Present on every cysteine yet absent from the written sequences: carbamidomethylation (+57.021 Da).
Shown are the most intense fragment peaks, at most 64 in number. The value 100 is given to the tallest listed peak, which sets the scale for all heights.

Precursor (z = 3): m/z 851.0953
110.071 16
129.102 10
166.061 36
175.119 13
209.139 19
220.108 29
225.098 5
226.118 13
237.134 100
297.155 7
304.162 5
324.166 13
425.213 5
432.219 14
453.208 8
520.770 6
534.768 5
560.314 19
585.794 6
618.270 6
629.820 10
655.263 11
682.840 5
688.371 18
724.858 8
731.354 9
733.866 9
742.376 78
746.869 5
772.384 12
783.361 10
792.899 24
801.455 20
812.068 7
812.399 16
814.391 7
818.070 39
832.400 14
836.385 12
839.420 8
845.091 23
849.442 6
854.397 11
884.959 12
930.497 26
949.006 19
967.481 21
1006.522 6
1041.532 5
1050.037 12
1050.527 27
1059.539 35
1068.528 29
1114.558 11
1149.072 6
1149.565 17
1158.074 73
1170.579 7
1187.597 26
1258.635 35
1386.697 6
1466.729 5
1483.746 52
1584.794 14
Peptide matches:
1. VHSESDKAITPQAQEELQKQER | almost certain, 99%
Mods: none; Formula: C106H175N33O40; Calculated mass: 2550.2674 Da; Error: -1.3 ppm; Matched intensity: 86%; Bond coverage: 21 of 21; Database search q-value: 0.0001; Protein: A-kinase anchor protein 12 (AKAP12, Q02952); Species: Homo sapiens; Order not fixed by the main ion series: none
Fragment matches:
110.071 → H immonium
175.119 → y1
209.139 → a2
225.098 → int(HS)
226.118 → int(PQ)
237.134 → b2
297.155 → int(PQA)
304.162 → y2
324.166 → b3
425.213 → a4
432.219 → y3
453.208 → b4
534.768 → b10²⁺
560.314 → y4
585.794 → y9-NH3²⁺
629.820 → y10²⁺
655.263 → b6
682.840 → b13²⁺
688.371 → y5
733.866 → y12-NH3²⁺
742.376 → y12²⁺
746.869 → b14²⁺
772.384 → y20³⁺
783.361 → b7
792.899 → y13²⁺
801.455 → y6
818.070 → y21³⁺
836.385 → b8-H2O
845.091 → parent-H2O³⁺
849.442 → y14²⁺
854.397 → b8
884.959 → y15²⁺
930.497 → y7
949.006 → y16²⁺
967.481 → b9
1006.522 → y17²⁺
1041.532 → y8-H2O
1050.037 → y18²⁺
1050.527 → b10-H2O
1059.539 → y8
1068.528 → b10
1114.558 → y19²⁺
1149.072 → y20-H2O²⁺
1149.565 → y20-NH3²⁺
1158.074 → y20²⁺
1170.579 → y9-NH3
1187.597 → y9
1258.635 → y10
1386.697 → y11
1466.729 → y12-NH3
1483.746 → y12
1584.794 → y13

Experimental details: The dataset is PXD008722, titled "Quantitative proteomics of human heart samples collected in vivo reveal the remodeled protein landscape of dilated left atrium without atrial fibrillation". Taxon: Homo sapiens. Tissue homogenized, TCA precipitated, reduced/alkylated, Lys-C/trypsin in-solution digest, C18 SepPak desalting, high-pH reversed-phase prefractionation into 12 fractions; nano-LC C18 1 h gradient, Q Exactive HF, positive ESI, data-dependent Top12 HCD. Recorded for this sample: material: right atrium biopsy; clinical group: mitral valve regurgitation; fraction: 3. enzyme=trypsin. Which fragmentation method? HCD.